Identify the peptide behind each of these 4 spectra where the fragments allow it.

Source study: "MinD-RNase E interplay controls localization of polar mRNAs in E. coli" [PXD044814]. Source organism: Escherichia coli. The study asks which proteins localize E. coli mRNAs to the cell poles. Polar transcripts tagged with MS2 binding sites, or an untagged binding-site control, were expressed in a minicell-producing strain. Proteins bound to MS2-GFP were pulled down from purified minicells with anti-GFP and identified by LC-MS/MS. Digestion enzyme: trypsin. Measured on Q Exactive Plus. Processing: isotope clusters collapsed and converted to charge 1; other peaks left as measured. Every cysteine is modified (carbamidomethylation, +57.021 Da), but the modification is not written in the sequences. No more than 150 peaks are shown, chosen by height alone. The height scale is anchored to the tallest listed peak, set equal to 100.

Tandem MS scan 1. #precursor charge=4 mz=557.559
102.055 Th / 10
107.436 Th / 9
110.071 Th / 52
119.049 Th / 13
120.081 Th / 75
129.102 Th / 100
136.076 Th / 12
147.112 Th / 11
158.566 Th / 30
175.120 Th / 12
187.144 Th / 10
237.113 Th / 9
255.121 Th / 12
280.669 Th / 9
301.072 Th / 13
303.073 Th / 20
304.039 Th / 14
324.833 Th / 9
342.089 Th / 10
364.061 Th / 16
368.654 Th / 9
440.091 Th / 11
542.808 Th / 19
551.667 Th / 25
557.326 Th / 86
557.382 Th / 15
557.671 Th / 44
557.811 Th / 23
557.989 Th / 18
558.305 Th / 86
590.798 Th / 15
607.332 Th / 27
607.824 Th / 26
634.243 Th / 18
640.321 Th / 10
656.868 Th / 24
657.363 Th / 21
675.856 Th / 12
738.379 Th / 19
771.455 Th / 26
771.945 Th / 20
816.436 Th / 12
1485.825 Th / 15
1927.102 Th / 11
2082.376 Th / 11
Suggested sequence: M(ox)NKEILAVVEAVSNEKALPR, probability 0.90
Bond coverage: 6 of 19 | Protein: Transcription termination/antitermination protein NusA (nusA, P0AFF8)
Fragment matches: 175.120 [y1] | 542.808 [y10^2+] | 607.332 [y11^2+] | 656.868 [y12^2+] | 816.436 [b7] | 607.824 [b11^2+] | 102.055 [imm E]

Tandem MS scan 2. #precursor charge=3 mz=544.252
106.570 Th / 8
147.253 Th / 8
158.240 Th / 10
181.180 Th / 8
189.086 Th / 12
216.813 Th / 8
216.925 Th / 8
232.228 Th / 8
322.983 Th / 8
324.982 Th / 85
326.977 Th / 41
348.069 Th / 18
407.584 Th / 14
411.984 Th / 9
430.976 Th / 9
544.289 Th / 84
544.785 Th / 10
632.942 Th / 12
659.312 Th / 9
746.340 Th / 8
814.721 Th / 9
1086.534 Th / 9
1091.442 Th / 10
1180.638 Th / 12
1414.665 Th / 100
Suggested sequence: SEPQDEQSRSQSPR, probability 0.60; something else, probability 0.40
Fragment matches: 659.312 [y11^2+] | 1414.665 [y12] | 189.086 [a2]

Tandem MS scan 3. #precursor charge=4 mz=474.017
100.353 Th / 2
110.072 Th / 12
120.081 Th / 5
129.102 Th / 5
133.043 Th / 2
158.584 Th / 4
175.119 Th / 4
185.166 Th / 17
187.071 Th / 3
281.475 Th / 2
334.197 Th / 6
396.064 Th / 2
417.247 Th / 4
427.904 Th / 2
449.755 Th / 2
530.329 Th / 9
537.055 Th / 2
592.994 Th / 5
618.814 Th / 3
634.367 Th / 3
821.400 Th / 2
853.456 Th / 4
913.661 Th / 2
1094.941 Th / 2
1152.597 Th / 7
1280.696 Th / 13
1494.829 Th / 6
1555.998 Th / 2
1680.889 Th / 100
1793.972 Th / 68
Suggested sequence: VLGETIKDALGEHILER, probability 0.99
Bond coverage: 10 of 16 | Protein: Phosphoenolpyruvate carboxylase (ppc, Q8X743)
Fragment matches: 175.119 [y1] | 417.247 [y3] | 530.329 [y4] | 334.197 [y5^2+] | 853.456 [y7] | 1152.597 [y10] | 1280.696 [y11] | 1494.829 [y13] | 1680.889 [y15] | 1793.972 [y16] | 185.166 [a2] | 187.071 [GE internal] | 110.072 [imm H]

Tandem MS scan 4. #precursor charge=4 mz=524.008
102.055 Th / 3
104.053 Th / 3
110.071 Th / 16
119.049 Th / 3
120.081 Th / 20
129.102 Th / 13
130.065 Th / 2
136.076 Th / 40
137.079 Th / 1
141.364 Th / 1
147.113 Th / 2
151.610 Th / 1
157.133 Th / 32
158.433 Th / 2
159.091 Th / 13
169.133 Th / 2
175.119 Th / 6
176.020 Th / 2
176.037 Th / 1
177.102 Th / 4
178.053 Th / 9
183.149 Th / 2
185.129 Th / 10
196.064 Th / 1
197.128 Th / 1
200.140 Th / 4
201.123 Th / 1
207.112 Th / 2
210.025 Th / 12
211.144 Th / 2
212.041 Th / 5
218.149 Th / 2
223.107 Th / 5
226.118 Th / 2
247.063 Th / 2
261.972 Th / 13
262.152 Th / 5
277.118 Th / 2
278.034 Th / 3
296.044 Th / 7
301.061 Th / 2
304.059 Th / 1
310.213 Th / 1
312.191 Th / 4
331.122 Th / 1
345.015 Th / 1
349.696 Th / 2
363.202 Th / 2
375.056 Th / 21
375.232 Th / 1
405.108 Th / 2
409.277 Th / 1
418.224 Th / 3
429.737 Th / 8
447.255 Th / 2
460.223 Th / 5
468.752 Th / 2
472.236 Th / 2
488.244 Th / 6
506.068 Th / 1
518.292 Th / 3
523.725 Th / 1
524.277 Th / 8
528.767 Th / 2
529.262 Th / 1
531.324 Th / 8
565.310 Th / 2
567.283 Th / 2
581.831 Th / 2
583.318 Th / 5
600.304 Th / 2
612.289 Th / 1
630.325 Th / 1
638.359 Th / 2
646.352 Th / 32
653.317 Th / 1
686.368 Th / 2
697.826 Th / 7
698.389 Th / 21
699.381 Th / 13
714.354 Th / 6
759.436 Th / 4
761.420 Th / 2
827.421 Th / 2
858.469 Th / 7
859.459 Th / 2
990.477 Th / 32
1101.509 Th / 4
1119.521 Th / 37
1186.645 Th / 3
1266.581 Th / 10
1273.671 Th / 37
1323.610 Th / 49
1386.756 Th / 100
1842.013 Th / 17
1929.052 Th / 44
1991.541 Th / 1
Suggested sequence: NIKVDEAGFEAAMEEQRR, probability 0.90
Bond coverage: 7 of 17 | Protein: Alanine--tRNA ligase (alaS, Q8X3W8)
Fragment matches: 175.119 [y1] | 460.223 [y7^2+] | 990.477 [y8] | 1119.521 [y9] | 1266.581 [y10] | 1323.610 [y11] | 697.826 [y12^2+] | 827.421 [b8] | 1101.509 [y9-H2O] | 200.140 [a2] | 472.236 [KVDE internal] | 102.055 [imm E] | 104.053 [imm M] | 120.081 [imm F]